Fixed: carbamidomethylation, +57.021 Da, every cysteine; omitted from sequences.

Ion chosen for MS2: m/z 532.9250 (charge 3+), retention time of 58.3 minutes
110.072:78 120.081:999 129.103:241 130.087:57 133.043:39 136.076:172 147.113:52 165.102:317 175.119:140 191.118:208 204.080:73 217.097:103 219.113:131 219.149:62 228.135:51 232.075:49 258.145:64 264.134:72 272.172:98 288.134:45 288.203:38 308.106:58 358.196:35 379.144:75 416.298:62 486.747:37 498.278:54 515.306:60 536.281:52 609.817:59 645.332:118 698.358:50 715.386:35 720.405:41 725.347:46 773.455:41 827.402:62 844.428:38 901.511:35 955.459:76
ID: FCAFVQEAESRPR, 99%
Modifications: only the fixed ones
Molecular formula: C69H105N21O21S
Monoisotopic mass: 1595.7515 Da
Explained intensity: 64%
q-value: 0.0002
Protein match: Rho guanine nucleotide exchange factor 1 (Arhgef1, Q61210)
Protein's organism: Mus musculus
Precursor neutral mass: 1595.753 Da
Assigned peaks: 120.081: imm. F | 133.043: imm. C(cam) | 175.119: y1 | 191.118: int AF-28 | 204.080: int CA-28 | 219.113: int AF | 228.135: int VQ | 232.075: int CA | 272.172: y2 | 308.106: b2 | 358.196: y6^2 | 379.144: b3 | 486.747: y8^2 | 498.278: y4-17 | 515.306: y4 | 536.281: y9^2 | 609.817: y10^2 | 645.332: y11^2 | 698.358: y6-17 | 715.386: y6 | 725.347: y12^2 | 827.402: y7-17 | 844.428: y7 | 955.459: y8-17

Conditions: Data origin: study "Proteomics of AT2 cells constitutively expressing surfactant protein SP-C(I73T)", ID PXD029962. The sample originates from Mus musculus. The digesting enzyme was trypsin. These are HCD spectra acquired on Q Exactive HF.